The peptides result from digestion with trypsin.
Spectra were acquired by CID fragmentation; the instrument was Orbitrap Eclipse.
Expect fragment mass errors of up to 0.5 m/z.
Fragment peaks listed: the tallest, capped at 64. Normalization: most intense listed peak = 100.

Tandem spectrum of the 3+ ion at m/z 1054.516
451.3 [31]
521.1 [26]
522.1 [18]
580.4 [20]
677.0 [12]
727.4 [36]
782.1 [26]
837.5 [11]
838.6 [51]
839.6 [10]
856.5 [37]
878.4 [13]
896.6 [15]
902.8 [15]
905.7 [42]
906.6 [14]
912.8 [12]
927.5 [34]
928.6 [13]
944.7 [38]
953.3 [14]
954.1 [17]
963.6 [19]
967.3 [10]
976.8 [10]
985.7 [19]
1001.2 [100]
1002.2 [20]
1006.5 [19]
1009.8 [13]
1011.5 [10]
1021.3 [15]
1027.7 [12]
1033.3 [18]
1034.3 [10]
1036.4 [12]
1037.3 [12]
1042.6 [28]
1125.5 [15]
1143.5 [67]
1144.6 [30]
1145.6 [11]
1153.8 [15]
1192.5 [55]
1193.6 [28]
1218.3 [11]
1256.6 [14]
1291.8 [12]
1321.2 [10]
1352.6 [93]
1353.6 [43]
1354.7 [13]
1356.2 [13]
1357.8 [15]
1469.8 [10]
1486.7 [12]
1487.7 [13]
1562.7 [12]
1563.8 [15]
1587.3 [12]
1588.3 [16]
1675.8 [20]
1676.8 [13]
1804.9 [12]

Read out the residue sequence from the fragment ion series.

With a charge of 3+, the precursor at m/z 1054.516 amounts to 3160.526 Da as a neutral molecule.

Start at 19.018 (water plus a proton) and follow the y series from the C-terminus:
y1 451.3: +432.3 = K(+304.21)
y2 580.4: +129.1 = E
y3 727.4: +147.0 = tentatively F, or M(+15.99)
y4 856.5: +129.1 = E
y5 927.5: +71.0 = A
y6 1042.6: +115.1 = D
y7 1143.5: +100.9 = T
y8 1256.6: +113.1 = L/I
y9 1357.8: +101.2 = T
y10 1486.7: +128.9 = E
Last y -> MH+ (whole peptide): 1674.8 = a stretch of undetermined residues

b series | from N-terminus | start H+ (1.007):
b ion 878.4: +877.4 = a stretch of undetermined residues
b ion 1006.5: +128.1 = Q
b ion 1192.5: +186.0 = W
b ion 1352.6: +160.1 = C(+57.02)
b ion 1562.7: +210.1 = maybe L/I + P; order not shown
b ion 1675.8: +113.1 = L/I
b ion 1804.9: +129.1 = E

Result: [877.4 Da]QWC[+57.0215][210.1 Da]LETLTDAE[147.0 Da]EK[+304.2071], incomplete where a mass is shown. Any L could be I.

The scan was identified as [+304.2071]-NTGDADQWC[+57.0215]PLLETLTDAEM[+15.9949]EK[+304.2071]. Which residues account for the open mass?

Gap 877.4 -> [+304.2071]-NTGDAD (877.410)
Gap 210.1 -> PL (210.137)
Gap 147.0 -> M[+15.9949] (147.035)
Peptide mass: 3160.519 Da (calculated).

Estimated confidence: almost certain, 99%
Peaks accounted for: 451.3 y(1) +K[+304.2071], 580.4 y(2) +E, 727.4 y(3) +M[+15.9949], 856.5 y(4) +E, 927.5 y(5) +A, 1042.6 y(6) +D, 1143.5 y(7) +T, 1256.6 y(8) +L, 1357.8 y(9) +T, 1486.7 y(10) +E, 905.7 y(13)^2 +PLL, 985.7 y(14)^2 +C[+57.0215], 878.4 b(6), 1006.5 b(7) +Q, 1192.5 b(8) +W, 1352.6 b(9) +C[+57.0215], 1562.7 b(11) +PL, 782.1 b(11)^2, 1675.8 b(12) +L, 838.6 b(12)^2, 1804.9 b(13) +E, 953.3 b(14)^2 +T, 1153.8 b(18)^2, 1218.3 b(19)^2 +E, 1291.8 b(20)^2 +M[+15.9949], 1356.2 b(21)^2 +E, 1125.5 y(7)-H2O, 896.6 y(13)-H2O^2, 944.7 b(14)-H2O^2, 1001.2 b(15)-H2O^2, 928.6 y(5)+i, 1144.6 y(7)+i, 1193.6 b(8)+i, 1353.6 b(9)+i, 1487.7 y(10)+i, 1676.8 b(12)+i